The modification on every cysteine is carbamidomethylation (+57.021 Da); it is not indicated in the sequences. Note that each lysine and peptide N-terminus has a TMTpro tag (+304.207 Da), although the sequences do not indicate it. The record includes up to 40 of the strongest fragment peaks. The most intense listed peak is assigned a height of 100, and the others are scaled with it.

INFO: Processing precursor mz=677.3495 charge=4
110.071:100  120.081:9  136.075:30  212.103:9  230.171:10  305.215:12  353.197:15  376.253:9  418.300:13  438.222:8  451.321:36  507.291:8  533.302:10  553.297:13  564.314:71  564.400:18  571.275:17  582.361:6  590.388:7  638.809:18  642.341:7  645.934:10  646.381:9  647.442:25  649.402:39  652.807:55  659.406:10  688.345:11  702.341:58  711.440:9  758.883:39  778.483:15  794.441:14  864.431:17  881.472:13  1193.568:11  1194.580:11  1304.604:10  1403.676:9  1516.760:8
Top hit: REDESYGYVLPNHMM[Oxidation]LK 0.95 / REDESYGYVLPNHM[Oxidation]MLK 0.05
Modifications: oxidation on M15; Chemical formula: C107[13C]14H190N26[15N]4O35S2; Bonds covered: 9 of 16; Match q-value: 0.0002; Protein match: Exosome complex component 10 (EXOSC10, Q01780); Protein positions: 523-539; Neutral mass: 2705.369 Da; Residues whose order the peaks leave open: R1-D3, E4-G7, P11-N12, H13-M14
Fragment matches (best match): 451.321 -> y1; 564.400 -> y2; 711.440 -> y3; 353.197 -> b3++; 571.275 -> b7++; 1304.604 -> b8; 652.807 -> b8++; 1403.676 -> b9; 702.341 -> b9++; 1516.760 -> b10; 758.883 -> b10++; 864.431 -> b12++; 647.442 -> y3-CH4SO; 778.483 -> y4-CH4SO; 212.103 -> internal PN; 110.071 -> immonium H; 136.075 -> immonium Y; 305.215 -> tag ion

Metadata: The sample derives from Homo sapiens. The sample: material: cells. Enzyme used for proteolysis: trypsin. Tandem mass spectra were obtained by HCD.